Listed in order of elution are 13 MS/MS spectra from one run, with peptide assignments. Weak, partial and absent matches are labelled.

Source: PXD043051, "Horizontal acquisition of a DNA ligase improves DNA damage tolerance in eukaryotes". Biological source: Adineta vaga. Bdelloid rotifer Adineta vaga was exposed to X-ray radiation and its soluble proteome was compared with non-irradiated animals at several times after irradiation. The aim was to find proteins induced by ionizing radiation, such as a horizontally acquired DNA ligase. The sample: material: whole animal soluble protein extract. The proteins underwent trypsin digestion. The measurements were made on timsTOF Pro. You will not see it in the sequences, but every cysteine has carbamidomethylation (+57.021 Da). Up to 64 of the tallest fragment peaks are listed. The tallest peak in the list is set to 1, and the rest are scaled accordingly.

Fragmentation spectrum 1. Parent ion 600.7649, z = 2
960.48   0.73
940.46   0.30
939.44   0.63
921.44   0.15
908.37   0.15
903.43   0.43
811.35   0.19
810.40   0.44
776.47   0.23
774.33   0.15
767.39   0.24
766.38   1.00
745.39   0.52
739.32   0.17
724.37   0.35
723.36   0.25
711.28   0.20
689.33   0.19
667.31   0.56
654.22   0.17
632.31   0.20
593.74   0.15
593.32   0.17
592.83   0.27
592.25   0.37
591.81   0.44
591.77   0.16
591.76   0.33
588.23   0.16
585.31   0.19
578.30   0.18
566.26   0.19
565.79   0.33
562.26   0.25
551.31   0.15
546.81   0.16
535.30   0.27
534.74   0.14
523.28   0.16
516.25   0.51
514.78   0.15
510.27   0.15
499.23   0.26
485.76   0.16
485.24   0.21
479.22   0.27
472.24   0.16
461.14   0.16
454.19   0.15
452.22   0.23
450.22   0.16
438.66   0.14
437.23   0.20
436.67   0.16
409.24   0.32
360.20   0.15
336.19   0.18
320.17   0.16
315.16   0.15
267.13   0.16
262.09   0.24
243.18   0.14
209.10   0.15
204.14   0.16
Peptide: CTESFKEDGK, probability 40%
Measured neutral mass: 1199.515 Da
Peak identities:
b2	262.09
precursor-H2O++	591.76
precursor-NH3++	592.25
y6	723.36
y7	810.40
y8-H2O	921.44
y8	939.44

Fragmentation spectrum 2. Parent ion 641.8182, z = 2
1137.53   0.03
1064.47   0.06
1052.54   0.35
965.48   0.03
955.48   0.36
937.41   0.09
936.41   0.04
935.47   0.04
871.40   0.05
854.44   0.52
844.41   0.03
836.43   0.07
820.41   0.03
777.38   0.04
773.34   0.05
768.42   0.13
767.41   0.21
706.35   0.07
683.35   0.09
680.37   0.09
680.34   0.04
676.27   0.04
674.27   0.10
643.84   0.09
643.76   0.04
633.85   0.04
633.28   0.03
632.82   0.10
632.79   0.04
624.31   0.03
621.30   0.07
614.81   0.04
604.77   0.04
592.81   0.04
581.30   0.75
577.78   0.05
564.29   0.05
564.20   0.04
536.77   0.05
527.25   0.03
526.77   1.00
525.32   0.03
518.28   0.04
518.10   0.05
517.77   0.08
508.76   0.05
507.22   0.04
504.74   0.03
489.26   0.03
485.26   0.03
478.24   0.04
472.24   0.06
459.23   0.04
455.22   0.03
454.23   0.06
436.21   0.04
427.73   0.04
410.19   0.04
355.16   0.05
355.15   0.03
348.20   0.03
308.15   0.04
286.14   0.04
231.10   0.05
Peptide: not identified
Measured neutral mass: 1281.622 Da

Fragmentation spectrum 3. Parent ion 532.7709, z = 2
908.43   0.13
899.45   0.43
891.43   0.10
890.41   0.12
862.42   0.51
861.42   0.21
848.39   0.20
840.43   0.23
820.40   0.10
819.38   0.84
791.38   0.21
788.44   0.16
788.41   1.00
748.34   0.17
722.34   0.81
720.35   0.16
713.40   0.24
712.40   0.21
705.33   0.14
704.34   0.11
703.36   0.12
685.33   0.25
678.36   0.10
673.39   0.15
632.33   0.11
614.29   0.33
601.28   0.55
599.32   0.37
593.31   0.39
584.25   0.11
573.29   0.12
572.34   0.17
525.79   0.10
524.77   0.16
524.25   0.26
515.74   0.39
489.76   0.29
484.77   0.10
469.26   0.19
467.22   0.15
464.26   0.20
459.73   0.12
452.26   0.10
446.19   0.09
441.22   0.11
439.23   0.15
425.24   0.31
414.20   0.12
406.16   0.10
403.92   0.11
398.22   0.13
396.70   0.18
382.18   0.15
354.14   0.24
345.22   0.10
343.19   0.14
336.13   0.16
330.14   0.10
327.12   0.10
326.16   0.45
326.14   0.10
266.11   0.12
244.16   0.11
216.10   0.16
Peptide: WREEFAAR, probability 95%
Bond coverage: 6 of 7 | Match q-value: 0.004 | Measured neutral mass: 1063.527 Da
Peak identities:
b2-NH3	326.16
b2	343.19
y4	464.26
precursor-NH3++	524.25
b4-NH3	584.25
y5	593.31
b4	601.28
y6-H2O	704.34
a5	720.35
y6	722.34
b5	748.34
a6	791.38
b6	819.38
y7-NH3	861.42
a7	862.42
b7	890.41

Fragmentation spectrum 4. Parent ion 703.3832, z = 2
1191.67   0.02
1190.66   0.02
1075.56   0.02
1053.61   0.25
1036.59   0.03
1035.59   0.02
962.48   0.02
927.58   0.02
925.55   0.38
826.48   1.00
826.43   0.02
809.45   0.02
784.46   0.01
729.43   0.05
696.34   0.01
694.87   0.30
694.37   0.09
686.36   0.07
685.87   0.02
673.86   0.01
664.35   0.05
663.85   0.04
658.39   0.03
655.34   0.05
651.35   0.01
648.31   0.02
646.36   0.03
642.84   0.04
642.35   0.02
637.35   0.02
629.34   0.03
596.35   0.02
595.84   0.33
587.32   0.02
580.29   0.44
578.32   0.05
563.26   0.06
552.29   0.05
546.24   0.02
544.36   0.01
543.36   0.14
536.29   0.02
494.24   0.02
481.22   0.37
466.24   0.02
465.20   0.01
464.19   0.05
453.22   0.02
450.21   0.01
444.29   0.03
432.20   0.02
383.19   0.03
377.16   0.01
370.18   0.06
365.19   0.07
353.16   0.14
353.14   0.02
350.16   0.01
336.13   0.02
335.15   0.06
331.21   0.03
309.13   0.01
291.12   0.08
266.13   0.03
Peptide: unknown
Measured neutral mass: 1404.752 Da

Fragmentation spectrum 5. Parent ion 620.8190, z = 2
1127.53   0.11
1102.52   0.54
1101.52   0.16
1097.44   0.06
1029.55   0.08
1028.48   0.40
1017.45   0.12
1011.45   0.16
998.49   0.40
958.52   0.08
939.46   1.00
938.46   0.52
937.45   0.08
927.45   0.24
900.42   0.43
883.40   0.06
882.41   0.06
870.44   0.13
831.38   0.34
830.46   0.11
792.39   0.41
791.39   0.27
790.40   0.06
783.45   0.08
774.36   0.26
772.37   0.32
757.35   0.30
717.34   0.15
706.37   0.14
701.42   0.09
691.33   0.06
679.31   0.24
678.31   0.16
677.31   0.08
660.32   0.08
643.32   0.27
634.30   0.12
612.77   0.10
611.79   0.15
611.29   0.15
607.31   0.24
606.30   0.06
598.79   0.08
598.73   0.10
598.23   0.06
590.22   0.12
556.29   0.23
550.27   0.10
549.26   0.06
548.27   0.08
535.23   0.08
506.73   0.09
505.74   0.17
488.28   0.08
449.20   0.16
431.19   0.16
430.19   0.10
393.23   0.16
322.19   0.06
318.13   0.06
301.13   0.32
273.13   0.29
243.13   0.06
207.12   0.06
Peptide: VIQQESYAFR, probability 99%
Bond coverage: 7 of 9 | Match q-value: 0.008 | Measured neutral mass: 1239.623 Da
Peak identities:
y2	322.19
y3	393.23
y8-H2O++	505.74
y4	556.29
y5	643.32
y6	772.37
b7-NH3	831.38
y7-H2O	882.41
y7-NH3	883.40
y7	900.42
y8-NH3	1011.45
y8	1028.48

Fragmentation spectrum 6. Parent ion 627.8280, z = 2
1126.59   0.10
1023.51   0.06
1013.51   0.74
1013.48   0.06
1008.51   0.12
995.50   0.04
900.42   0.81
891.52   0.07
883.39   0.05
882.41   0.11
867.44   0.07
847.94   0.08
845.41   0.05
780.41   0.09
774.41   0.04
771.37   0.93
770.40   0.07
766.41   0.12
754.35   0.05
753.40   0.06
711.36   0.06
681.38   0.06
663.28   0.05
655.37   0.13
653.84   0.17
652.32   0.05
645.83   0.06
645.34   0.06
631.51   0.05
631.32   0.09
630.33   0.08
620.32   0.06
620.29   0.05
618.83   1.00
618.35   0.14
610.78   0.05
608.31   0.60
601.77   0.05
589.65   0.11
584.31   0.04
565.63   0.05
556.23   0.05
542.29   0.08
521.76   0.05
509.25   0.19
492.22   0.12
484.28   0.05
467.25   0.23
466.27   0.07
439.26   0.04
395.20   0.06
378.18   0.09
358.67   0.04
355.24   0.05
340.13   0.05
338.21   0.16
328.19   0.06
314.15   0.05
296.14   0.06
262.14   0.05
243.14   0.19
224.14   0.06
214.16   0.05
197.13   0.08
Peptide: QLLEYVNGYR, probability 99%
Bond coverage: 7 of 9 | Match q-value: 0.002 | Measured neutral mass: 1253.641 Da
Peak identities:
a2	214.16
b2-H2O	224.14
b3-NH3	338.21
b3	355.24
y3-NH3	378.18
y3	395.20
b4-H2O	466.27
b4-NH3	467.25
b4	484.28
y4-NH3	492.22
y4	509.25
y5	608.31
precursor-H2O++	618.83
y6-NH3	754.35
y6	771.37
y7-H2O	882.41
y7-NH3	883.39
y7	900.42
y8-H2O	995.50
y8	1013.51
y9	1126.59

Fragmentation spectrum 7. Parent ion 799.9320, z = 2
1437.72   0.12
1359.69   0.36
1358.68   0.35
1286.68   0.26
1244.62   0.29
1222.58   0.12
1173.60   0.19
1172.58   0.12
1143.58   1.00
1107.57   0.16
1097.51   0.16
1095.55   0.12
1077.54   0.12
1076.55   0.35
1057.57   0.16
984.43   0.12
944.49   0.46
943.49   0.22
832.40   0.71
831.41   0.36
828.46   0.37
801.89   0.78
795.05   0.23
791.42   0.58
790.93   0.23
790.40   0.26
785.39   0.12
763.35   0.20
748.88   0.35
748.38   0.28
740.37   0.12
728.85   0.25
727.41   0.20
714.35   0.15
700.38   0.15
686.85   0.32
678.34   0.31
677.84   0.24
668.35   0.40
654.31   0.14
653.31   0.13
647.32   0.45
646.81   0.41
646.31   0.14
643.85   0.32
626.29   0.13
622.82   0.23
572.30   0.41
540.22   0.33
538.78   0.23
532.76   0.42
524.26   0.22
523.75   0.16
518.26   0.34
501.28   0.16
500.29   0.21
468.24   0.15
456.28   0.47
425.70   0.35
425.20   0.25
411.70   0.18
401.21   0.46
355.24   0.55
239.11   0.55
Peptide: not identified
Measured neutral mass: 1597.849 Da
A peptide near this m/z would explain some peaks: THWDIDTNLVPER (2+, m/z 798.40): b2 239.11, y3 401.21, b3 425.20, y4 500.29, b4 540.22, b5 653.31, y6 727.41, y7 828.46, y8 943.49

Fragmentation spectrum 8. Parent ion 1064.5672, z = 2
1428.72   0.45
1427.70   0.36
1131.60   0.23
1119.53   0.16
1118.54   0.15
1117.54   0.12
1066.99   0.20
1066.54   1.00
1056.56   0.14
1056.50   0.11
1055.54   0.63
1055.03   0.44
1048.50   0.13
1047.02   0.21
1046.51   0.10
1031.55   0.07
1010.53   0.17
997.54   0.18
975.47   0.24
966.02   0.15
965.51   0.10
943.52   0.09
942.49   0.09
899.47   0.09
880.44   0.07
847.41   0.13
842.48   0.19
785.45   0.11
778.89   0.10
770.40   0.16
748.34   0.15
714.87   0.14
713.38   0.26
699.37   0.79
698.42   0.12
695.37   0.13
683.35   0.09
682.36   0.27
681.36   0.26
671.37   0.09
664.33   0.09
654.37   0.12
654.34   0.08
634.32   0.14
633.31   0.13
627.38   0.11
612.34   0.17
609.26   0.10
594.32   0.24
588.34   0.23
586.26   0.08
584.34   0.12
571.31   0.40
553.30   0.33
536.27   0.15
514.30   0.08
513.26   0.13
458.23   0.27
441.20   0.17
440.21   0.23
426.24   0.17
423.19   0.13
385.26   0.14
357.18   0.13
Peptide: no confident match
Measured neutral mass: 2127.120 Da

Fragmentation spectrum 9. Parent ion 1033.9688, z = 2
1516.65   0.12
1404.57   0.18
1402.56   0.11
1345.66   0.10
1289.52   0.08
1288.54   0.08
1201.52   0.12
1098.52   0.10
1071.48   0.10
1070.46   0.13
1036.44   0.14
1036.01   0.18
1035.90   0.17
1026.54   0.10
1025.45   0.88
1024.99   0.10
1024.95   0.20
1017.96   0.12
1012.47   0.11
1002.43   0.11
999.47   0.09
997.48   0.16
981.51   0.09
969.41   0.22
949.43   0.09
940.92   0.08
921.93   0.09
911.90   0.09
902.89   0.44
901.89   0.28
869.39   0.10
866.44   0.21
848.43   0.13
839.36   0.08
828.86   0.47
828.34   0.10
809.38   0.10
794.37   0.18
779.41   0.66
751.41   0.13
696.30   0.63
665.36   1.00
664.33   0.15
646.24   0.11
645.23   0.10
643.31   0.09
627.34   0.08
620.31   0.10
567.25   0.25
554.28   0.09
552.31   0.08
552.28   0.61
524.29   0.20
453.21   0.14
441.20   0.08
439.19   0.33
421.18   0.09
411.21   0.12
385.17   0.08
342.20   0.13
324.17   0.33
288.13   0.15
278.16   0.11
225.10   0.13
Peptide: unassigned
Measured neutral mass: 2065.923 Da

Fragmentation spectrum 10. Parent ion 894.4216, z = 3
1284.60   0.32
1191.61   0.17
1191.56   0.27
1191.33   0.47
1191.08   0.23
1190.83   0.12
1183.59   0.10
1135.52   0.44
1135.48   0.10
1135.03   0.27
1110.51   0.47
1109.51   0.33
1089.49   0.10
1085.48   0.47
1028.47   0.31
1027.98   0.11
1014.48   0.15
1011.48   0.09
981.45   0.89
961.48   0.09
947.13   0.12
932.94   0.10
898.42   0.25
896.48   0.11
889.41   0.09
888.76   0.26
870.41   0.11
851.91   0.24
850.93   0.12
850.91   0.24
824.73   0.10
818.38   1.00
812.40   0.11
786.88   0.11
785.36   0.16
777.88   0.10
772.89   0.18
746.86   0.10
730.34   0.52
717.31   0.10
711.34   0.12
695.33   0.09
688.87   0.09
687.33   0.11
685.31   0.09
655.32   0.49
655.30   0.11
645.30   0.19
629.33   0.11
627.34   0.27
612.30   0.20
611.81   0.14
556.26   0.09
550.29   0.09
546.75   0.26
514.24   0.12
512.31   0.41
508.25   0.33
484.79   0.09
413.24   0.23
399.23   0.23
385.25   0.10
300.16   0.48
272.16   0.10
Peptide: IGEVVDMQGDKSEALQYYFDAFR, probability 90%
Bond coverage: 9 of 22 | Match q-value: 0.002 | Measured neutral mass: 2680.243 Da
Peak identities:
a3	272.16
b3	300.16
b4	399.23
y4	508.25
y5	655.32
b14++	730.34
b15-H2O++	777.88
b15++	786.88
y6	818.38
b16++	850.91
precursor-NH3+++	888.76
y7	981.45
y8	1109.51
y20++	1191.56
y22++	1284.60

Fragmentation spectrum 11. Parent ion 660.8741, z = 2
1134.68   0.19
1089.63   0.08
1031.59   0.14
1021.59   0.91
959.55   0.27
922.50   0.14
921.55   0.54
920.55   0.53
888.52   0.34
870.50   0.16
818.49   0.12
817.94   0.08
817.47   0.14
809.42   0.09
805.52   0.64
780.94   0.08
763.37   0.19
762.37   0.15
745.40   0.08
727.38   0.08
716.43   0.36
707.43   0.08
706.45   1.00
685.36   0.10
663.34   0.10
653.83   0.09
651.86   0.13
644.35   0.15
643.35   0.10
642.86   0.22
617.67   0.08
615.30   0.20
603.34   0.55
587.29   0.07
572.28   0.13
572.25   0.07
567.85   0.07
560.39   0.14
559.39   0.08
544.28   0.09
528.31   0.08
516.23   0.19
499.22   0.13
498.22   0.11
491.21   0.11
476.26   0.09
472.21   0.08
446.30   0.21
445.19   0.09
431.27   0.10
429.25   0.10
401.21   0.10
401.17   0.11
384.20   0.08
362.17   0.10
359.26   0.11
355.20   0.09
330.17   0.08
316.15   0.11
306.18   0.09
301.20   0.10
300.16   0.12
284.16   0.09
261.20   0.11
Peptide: ADLTDIFVSVLK, probability 90%
Bond coverage: 6 of 11 | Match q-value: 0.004 | Measured neutral mass: 1319.734 Da
Peak identities:
b3	300.16
y3	359.26
b4	401.21
int(DLTD)	445.19
y4	446.30
b5-H2O	498.22
b5	516.23
y10++	567.85
precursor-H2O++	651.86
y7	805.52
y8	920.55
y8 M+1	921.55
y9	1021.59
y10	1134.68

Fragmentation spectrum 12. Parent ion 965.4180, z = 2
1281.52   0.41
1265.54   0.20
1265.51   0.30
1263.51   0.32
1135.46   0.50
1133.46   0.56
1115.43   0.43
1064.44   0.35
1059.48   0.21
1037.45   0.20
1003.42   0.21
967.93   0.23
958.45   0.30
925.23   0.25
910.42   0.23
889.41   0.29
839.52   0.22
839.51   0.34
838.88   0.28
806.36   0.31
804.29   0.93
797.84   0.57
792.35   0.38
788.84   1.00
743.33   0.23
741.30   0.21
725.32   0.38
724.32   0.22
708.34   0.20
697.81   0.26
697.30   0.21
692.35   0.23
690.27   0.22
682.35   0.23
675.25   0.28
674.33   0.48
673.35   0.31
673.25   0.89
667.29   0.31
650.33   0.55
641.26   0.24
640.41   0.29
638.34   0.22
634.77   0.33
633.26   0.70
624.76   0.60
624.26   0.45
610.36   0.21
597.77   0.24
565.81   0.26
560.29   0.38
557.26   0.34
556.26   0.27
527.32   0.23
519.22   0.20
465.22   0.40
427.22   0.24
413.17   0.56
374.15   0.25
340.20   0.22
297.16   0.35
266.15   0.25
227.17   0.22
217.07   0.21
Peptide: not identified
Measured neutral mass: 1928.821 Da

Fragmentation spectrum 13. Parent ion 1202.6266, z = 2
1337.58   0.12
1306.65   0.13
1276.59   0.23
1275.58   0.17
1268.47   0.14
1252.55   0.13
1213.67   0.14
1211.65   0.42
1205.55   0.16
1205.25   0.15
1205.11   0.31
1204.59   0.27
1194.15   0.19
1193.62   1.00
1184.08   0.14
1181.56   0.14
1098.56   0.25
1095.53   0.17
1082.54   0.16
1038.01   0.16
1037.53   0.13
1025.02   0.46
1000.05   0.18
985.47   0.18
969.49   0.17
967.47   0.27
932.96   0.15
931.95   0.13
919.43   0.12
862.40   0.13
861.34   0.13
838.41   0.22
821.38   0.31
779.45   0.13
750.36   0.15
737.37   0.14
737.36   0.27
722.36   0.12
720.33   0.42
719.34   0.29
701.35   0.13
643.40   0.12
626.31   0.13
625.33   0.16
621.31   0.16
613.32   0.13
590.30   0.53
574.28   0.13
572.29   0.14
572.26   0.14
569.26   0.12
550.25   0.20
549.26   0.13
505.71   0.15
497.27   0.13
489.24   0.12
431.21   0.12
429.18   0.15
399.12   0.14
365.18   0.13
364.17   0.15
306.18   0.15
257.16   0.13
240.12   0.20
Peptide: FNTNLFTFILPSSFLLGTDEK, probability 50%
Measured neutral mass: 2403.239 Da
Peak identities:
y5	549.26
b5-H2O	572.29
b5	590.30
b6-H2O	719.34
b6-NH3	720.33
b6	737.36
b7-NH3	821.38
b7	838.41
b8-H2O	967.47
b8	985.47
b9	1098.56
y11	1193.62
b10	1211.65